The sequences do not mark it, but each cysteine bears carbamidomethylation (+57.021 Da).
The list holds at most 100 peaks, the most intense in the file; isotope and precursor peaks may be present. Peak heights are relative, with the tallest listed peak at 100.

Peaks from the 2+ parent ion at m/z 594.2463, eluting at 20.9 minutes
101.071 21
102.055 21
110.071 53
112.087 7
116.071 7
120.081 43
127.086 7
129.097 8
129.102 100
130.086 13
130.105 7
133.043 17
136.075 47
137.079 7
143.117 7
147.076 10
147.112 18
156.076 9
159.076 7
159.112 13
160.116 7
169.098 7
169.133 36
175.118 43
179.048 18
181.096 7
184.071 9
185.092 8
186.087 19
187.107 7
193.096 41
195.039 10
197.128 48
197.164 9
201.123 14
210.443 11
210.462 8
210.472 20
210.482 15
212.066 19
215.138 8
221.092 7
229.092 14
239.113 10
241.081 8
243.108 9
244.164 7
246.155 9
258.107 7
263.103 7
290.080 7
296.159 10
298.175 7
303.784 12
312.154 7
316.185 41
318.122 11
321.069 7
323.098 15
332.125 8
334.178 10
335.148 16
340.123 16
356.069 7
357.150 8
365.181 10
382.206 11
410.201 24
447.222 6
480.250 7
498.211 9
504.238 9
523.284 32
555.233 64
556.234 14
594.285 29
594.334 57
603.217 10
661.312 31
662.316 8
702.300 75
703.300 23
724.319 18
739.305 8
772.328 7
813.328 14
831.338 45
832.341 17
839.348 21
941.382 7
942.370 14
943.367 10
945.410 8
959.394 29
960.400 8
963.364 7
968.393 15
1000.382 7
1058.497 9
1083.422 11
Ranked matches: {"NNQEFGYCR": "99%"}
Formula: C49H70N16O17S
Calculated monoisotopic mass: 1186.4826 Da
Matched intensity: 36%
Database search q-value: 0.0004
From protein: NADH dehydrogenase [ubiquinone] 1 alpha subcomplex subunit 8 (LOC116296624, A0A6P8HVU3)
Residues: 92-100
Precursor neutral mass: 1186.478 Da
Residues whose order the peaks leave open: none
Annotated peaks: 101.071 imm. Q, 102.055 imm. E, 112.087 imm. R-NH3, 120.081 imm. F, 133.043 imm. C(cam), 136.075 imm. Y, 137.079 imm. Y 13C, 175.118 y1, 212.066 b2-NH3, 229.092 b2, 318.122 y2-NH3, 335.148 y2, 340.123 b3-NH3, 357.150 b3, 498.211 y3, 555.233 y4, 556.234 y4 13C, 702.300 y5, 703.300 y5 13C, 813.328 y6-H2O, 831.338 y6, 832.341 y6 13C, 941.382 y7-H2O, 942.370 y7-NH3, 943.367 y7-NH3 13C, 959.394 y7, 960.400 y7 13C

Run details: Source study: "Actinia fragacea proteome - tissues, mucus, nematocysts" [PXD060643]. The specimen is from Actinia fragacea. Recorded for this sample: extract: SDT buffer protein extract, trypsin digest. Proteins were digested with trypsin. Acquisition: HCD on Q Exactive HF.